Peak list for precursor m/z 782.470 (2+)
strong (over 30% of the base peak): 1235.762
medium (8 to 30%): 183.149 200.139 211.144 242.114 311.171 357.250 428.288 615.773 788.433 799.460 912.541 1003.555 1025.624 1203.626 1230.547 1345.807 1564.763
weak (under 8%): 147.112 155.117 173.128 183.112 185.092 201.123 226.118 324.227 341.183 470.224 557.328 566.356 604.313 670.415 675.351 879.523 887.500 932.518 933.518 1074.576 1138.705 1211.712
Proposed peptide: LSQPILLELEAPLK
Match confidence: very strong, 99%
PTMs: none
Chemical formula: C73H126N16O21
Calculated monoisotopic mass: 1562.9283 Da
Matched intensity: 65%
Bonds covered: 11 of 13
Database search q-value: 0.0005
Precursor neutral mass: 1562.925 Da
Residues whose order the peaks leave open: L1-S2, P12-L13
Marked peaks: y11 = 1235.762, y9 = 1025.624, y8 = 912.541, y7 = 799.460, y12-18 = 1345.807, y3 = 357.250, int PI-28 = 183.149, int PI = 211.144, y4 = 428.288, b3-18 = 311.171, int PIL = 324.227, y10 = 1138.705, y6 = 670.415, b2 = 201.123, y1 = 147.112, b2-18 = 183.112, int QP = 226.118, y5 = 557.328, a2 = 173.128, int PILLE = 566.356

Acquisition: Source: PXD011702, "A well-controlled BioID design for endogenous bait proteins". The sample originates from Homo sapiens. Experimental condition: strain: HCT116; material: cells; treatment: doxorubicin and biotin; dose: doxorubicin 1 µM; biotin 50 µM; time: 24 h; medium: McCoy's 5A with dialyzed FBS; extract: streptavidin enrichment of biotinylated proteins. The peptides result from digestion with trypsin. Which instrument? Q Exactive. The software merged each recognised isotope cluster into one peak at charge 1.